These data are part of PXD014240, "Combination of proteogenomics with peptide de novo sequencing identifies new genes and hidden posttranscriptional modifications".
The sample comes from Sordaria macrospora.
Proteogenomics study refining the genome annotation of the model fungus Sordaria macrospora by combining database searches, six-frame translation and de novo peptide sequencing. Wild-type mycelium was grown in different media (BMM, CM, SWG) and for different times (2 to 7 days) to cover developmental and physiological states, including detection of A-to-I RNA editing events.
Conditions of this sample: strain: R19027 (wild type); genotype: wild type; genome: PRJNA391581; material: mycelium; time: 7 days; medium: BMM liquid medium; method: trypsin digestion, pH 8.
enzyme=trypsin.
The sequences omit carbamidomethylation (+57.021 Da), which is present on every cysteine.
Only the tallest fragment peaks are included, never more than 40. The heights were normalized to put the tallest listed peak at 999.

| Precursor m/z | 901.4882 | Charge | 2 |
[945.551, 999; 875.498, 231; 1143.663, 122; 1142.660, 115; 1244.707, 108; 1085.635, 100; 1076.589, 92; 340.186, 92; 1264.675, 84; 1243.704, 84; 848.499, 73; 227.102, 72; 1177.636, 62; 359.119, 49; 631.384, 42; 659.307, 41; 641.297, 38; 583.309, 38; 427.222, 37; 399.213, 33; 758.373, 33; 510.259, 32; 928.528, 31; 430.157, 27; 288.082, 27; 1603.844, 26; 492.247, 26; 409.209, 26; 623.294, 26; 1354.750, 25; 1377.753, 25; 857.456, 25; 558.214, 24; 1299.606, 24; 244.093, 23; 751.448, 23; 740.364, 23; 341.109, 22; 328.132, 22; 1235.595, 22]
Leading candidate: VVPELSTMPPPPLPTAR
Probability: 90%
Chemical formula: C82H136N20O23S
Calculated mass: 1800.9808 Da
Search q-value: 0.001
Species: Sordaria macrospora
Neutral mass: 1800.962 Da
Residues the ladder does not order: P3-E4, P11-R17
Peak identities: {"internal PE": 227.102, "internal PEL": 340.186, "y4-NH3": 427.222, "internal PELSTM": 659.307, "y7": 751.448, "y8": 848.499, "b8": 857.456, "y9-NH3": 928.528, "y9": 945.551, "y10": 1076.589, "y11": 1177.636, "y12": 1264.675, "y13": 1377.753, "y15": 1603.844}